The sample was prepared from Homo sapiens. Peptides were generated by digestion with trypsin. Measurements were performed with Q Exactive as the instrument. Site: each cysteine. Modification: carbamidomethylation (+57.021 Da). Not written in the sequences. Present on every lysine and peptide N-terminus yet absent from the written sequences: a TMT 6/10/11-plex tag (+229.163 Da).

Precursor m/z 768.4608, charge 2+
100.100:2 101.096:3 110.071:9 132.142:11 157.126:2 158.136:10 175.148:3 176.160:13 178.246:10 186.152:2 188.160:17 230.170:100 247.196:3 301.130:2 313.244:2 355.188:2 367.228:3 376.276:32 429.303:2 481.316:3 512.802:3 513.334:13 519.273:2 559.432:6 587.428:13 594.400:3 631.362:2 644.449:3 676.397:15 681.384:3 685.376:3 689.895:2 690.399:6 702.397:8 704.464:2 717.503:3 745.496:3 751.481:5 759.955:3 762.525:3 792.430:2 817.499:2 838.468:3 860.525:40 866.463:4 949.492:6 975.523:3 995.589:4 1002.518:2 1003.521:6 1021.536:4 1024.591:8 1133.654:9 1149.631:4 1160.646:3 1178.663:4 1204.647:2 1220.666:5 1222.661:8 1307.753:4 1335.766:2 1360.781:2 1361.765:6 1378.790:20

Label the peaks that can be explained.
- y1, 376.276
- y2, 513.334
- y3, 676.397
- y6, 949.492
- b1, 587.428
- b2, 644.449
- b3, 745.496
- b4, 860.525
- b6, 1160.646
- a1, 559.432
- a3, 717.503
- Imm-H, 110.071
- whole tag, 230.170

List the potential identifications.
KGTDYHK - 0.99